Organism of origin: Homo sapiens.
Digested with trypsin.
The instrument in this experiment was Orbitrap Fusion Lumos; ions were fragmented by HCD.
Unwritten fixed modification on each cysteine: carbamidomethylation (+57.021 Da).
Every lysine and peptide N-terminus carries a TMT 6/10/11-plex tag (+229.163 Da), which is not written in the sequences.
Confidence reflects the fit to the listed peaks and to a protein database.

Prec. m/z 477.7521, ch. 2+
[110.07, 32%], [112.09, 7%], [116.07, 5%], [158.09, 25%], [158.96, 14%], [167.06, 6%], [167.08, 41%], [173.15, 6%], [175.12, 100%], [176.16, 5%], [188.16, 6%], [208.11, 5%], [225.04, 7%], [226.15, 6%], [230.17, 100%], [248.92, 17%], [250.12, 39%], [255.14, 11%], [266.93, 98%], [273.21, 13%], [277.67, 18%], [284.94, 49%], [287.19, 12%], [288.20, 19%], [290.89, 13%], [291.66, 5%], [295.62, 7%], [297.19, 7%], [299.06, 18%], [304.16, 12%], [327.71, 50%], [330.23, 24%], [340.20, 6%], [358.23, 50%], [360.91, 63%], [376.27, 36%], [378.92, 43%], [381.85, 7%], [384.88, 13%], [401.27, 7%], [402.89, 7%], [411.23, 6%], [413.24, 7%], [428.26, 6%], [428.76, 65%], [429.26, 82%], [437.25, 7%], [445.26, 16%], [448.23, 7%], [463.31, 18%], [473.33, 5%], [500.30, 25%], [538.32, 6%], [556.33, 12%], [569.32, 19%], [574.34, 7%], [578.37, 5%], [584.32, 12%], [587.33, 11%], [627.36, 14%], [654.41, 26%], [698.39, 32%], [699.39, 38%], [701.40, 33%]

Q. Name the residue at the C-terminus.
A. Arginine (R).

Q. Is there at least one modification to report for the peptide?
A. Yes. On the peptide: phosphorylation on S5.

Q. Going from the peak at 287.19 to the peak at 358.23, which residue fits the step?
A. Spacing 71.04 -> alanine (A), residue mass 71.04.

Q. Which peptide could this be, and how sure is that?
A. GAAAS[Phospho]LR
Posterior probability: 99%

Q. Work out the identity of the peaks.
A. [(112.09, "R-NH3 immonium"), (158.09, "y1-NH3"), (175.12, "y1"), (230.17, "intact tag"), (287.19, "b1"), (288.20, "y2"), (330.23, "a2"), (358.23, "b2"), (401.27, "a3"), (428.26, "y4-H3PO4"), (428.76, "precursor-H3PO4++"), (429.26, "b3"), (500.30, "b4"), (569.32, "b5-H3PO4")]

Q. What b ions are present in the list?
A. b1, b2, b3 and b4.

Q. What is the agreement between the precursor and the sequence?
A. m/z (calc) = 477.7522; error = -0.2 ppm.